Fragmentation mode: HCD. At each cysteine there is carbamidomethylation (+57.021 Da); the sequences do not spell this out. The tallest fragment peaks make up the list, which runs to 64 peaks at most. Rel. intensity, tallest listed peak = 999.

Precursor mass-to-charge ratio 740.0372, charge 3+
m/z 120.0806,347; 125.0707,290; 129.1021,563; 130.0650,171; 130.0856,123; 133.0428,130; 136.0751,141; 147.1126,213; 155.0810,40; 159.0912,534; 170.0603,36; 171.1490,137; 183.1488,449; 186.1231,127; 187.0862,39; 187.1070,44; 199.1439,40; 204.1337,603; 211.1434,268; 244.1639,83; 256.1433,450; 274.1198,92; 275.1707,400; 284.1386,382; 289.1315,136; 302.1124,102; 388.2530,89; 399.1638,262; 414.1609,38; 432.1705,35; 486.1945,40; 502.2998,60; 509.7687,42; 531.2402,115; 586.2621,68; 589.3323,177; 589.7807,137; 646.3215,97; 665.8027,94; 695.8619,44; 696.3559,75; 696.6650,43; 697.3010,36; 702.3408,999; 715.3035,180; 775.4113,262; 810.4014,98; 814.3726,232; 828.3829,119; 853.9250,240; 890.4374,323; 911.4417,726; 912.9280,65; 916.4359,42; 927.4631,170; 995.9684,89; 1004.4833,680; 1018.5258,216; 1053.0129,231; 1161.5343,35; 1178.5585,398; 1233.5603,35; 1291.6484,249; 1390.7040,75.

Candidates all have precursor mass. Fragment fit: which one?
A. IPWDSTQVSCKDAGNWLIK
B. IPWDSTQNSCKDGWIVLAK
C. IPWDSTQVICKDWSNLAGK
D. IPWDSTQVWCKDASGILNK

C, peptide IPWDSTQVICKDWSNLAGK.

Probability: 99%
Annotated peaks:
147.1126 → y1
204.1337 → y2
275.1707 → y3
388.2530 → y4
502.2998 → y5
589.3323 → y6
775.4113 → y7
890.4374 → y8
1018.5258 → y9
509.7687 → y9++
1178.5585 → y10
589.7807 → y10++
1291.6484 → y11
646.3215 → y11++
1390.7040 → y12
695.8619 → y12++
810.4014 → y14++
853.9250 → y15++
911.4417 → y16++
1004.4833 → y17++
1053.0129 → y18++
702.3408 → y18+++
211.1434 → b2
828.3829 → b7
927.4631 → b8
129.1021 → y1-H2O
130.0856 → y1-NH3
186.1231 → y2-H2O
187.1070 → y2-NH3
1161.5343 → y10-NH3
995.9684 → y17-NH3++
183.1488 → a2
256.1433 → int PW-CO
274.1198 → int IC
284.1386 → int PW
289.1315 → int CK
302.1124 → int WD
399.1638 → int PWD
432.1705 → int DSTQ
486.1945 → int PWDS
715.3035 → int PWDSTQ
133.0428 → Imm-C(cam)
159.0912 → Imm-W